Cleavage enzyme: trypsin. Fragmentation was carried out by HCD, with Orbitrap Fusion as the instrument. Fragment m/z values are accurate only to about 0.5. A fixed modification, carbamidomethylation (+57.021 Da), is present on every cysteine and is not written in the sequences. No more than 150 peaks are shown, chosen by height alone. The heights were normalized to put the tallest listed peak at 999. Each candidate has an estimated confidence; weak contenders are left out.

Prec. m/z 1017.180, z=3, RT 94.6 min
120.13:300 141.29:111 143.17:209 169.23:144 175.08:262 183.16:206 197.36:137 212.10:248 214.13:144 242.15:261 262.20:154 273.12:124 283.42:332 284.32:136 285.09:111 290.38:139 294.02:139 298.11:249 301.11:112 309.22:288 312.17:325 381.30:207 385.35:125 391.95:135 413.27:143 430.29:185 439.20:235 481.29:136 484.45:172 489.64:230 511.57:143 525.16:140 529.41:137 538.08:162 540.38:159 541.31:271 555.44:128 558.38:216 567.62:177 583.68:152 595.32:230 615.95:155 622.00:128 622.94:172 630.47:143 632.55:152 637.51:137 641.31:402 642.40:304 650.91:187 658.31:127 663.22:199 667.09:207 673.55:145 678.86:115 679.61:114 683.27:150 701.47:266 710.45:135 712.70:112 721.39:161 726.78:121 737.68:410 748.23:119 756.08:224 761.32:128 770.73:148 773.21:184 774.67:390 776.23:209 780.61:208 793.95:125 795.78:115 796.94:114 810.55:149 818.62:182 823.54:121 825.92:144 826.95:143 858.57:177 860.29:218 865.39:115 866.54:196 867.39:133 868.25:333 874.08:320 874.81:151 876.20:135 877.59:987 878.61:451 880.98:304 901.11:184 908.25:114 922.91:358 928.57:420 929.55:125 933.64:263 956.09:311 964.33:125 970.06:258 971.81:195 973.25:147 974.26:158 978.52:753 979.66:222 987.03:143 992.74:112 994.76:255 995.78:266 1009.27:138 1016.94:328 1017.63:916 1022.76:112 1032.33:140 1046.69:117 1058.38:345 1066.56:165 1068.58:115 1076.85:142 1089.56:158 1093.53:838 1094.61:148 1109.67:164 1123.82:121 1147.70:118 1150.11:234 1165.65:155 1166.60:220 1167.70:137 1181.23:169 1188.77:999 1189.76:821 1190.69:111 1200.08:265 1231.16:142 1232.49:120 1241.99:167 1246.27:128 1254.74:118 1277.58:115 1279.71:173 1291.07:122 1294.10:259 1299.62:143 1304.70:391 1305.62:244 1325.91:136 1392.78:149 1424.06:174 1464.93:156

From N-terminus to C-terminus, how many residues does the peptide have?
Residue count: 26.

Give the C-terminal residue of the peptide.
R, that is, arginine.

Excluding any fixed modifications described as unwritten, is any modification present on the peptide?
Modifications to report: none.

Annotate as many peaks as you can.
y7 877.59, y10 +PLT 1188.77, b7 865.39, b9 +LD 1093.53, b11 +PN 1304.70, b12^2 +P 701.47, b14^2 +AN 793.95, y1 or a2 175.08, y6 or y13-H2O^2 780.61, b8 or y8 978.52, Imm-F 120.13, y7 iso1 878.61, b9 iso1 1094.61, y10 iso1 1189.76, b11 iso1 1305.62

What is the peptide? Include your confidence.
1. TTIYDRDLDPNPANFQPLTPLTYLDR, probability 0.98

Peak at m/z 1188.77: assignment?
m/z 1188.77 is due to y10, that is, the last 10 residues (PLTPLTYLDR), charge 1+.

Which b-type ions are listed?
b7, b9, b11, b12 and b14.

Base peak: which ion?
The identity of the m/z 1188.77 peak is y10: the last 10 residues (PLTPLTYLDR), charge 1+.

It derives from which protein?
3-methylmercaptopropionyl-CoA ligase (KEC54_23400, A0AAX3WCN0), residues 4 to 29.